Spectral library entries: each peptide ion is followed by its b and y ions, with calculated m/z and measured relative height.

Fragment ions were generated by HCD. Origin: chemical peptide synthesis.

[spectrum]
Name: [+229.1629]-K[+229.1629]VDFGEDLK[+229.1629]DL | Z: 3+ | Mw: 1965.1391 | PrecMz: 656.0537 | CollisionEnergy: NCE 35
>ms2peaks
294.218|8 <b1++> / 343.752|6 <b2++> / 401.265|100 <b3++> / 474.800|8 <b4++> / 503.310|6 <b5++> / 567.832|10 <b6++>
587.428|3 <b1+> / 604.387|11 <y3+> / 625.345|46 <b7++> / 681.887|6 <b8++> / 686.497|1 <b2+> / 717.471|17 <y4+>
801.523|6 <b3+> / 832.498|7 <y5+> / 948.592|1 <b4+> / 961.540|2 <y6+> / 1018.562|6 <y7+> / 1134.656|2 <b6+>
1165.630|14 <y8+> / 1249.683|3 <b7+> / 1280.657|2 <y9+> / 1362.767|2 <b8+>

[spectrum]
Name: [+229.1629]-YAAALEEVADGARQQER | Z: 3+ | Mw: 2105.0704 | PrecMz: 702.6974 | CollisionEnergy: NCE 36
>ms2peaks
175.119|23 <y1+> / 304.162|1 <y2+> / 393.234|10 <b1+> / 422.723|100 <y7++> / 432.220|3 <y3+> / 464.271|9 <b2+>
480.236|3 <y8++> / 515.755|1 <y9++> / 535.308|13 <b3+> / 560.279|5 <y4+> / 565.289|12 <y10++> / 606.345|27 <b4+>
629.810|8 <y11++> / 719.429|21 <b5+> / 750.874|3 <y13++> / 773.907|3 <b13++> / 786.392|4 <y14++> / 821.911|6 <y15++>
844.438|10 <y7+> / 848.472|18 <b6+> / 857.429|16 <y16++> / 901.965|3 <b15++> / 966.487|12 <b16++> / 977.514|27 <b7+>
1030.502|1 <y9+> / 1076.583|5 <b8+> / 1147.620|3 <b9+> / 1262.647|17 <b10+>

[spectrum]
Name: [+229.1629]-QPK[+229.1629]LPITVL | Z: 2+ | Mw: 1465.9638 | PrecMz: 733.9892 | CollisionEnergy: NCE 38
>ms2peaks
132.102|1 <y1+> / 231.170|7 <y2+> / 332.218|2 <y3+> / 358.229|94 <b1+> / 463.315|100 <b4++> / 511.842|17 <b5++>
542.355|4 <y5+> / 568.384|77 <b6++> / 618.908|60 <b7++> / 668.442|14 <b8++> / 812.539|5 <b3+> / 925.624|6 <b4+>
1109.750|16 <y8+> / 1135.760|2 <b6+>

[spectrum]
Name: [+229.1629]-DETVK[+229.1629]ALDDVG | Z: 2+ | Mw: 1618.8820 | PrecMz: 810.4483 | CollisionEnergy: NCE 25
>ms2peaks
345.197|7 <b1+> / 474.240|5 <b2+> / 516.310|8 <b5++> / 551.829|6 <b6++> / 575.287|2 <b3+> / 608.371|14 <b7++>
665.885|67 <b8++> / 674.356|3 <b4+> / 723.398|100 <b9++> / 772.932|45 <b10++> / 946.541|3 <y7+> / 1146.657|3 <y9+>
1275.699|3 <y10+>

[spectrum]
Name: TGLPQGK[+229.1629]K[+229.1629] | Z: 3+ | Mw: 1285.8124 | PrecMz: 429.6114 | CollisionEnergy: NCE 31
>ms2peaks
159.076|7 <b2+> / 272.160|3 <b3+> / 367.270|1 <y2++> / 376.276|5 <y1+> / 395.781|29 <y3++> / 459.810|26 <y4++>
508.337|100 <y5++> / 564.879|1 <y6++> / 593.390|1 <y7++>

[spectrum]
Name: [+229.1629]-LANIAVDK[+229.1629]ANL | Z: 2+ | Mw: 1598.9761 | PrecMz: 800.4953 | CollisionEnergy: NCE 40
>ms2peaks
343.254|85 <b1+> / 414.291|53 <b2+> / 528.334|100 <b3+> / 641.418|53 <b4+> / 642.408|32 <b8++> / 674.440|64 <y4+>
677.927|9 <b9++> / 712.456|56 <b5+> / 734.948|16 <b10++> / 789.467|23 <y5+> / 811.524|24 <b6+> / 888.535|14 <y6+>
926.551|46 <b7+> / 959.572|24 <y7+> / 1072.656|7 <y8+> / 1186.699|8 <y9+> / 1257.736|9 <y10+>

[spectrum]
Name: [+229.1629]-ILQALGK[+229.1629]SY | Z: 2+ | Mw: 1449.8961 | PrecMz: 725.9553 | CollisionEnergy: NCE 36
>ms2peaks
343.254|100 <b1+> / 456.338|66 <b2+> / 584.397|79 <b3+> / 591.902|41 <b7++> / 626.371|17 <y3+> / 635.418|21 <b8++>
655.434|66 <b4+> / 683.393|83 <y4+> / 768.518|41 <b5+> / 796.477|55 <y5+> / 825.540|17 <b6+> / 867.514|72 <y6+>
995.572|48 <y7+> / 1108.656|93 <y8+>